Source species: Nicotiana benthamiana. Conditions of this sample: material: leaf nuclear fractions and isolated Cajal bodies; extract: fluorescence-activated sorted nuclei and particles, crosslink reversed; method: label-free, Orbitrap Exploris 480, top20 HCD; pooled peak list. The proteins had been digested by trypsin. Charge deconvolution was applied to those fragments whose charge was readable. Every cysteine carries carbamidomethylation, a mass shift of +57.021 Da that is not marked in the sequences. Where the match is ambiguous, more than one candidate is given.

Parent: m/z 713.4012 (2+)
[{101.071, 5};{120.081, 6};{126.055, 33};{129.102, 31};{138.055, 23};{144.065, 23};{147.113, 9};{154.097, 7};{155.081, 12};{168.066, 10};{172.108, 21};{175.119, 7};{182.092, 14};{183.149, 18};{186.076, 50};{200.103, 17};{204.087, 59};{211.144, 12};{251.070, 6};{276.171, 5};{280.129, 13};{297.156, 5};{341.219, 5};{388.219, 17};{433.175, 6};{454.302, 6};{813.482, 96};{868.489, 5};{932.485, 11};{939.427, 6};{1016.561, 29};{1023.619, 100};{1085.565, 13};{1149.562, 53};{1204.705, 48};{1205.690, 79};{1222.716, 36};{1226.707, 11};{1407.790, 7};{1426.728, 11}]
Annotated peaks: no assignments
Candidate peptides: unknown